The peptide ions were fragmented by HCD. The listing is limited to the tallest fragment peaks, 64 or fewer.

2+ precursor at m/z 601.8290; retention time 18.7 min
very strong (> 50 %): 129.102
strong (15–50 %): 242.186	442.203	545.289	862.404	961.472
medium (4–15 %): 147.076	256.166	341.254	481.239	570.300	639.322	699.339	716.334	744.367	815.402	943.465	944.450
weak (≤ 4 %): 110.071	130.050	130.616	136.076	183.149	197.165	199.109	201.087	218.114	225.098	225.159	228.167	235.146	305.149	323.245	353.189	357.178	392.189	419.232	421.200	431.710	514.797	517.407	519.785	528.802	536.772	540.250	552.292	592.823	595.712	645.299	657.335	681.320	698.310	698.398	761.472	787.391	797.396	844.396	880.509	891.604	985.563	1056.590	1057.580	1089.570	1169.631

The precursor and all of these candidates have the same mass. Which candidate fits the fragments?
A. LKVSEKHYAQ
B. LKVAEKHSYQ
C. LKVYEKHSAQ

The answer is C. Per candidate, the matched b and y ions number 13 for A, 11 for B and 15 for C.

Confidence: high
What each peak is: 147.076: y1, 218.114: y2, 305.149: y3, 442.203: y4, 570.300: y5, 699.339: y6, 862.404: y7, 431.710: y7^2+, 961.472: y8, 481.239: y8^2+, 1089.570: y9, 545.289: y9^2+, 242.186: b2, 341.254: b3, 1056.590: b9, 130.050: y1-17, 201.087: y2-17, 552.292: y5-18, 844.396: y7-18, 943.465: y8-18, 944.450: y8-17, 536.772: y9-17^2+, 225.159: b2-17, 323.245: b3-18, 880.509: b7-18, 519.785: b9-18^2+, 592.823: prec-18^2+, 225.098: internal-HS, 110.071: imm. H, 136.076: imm. Y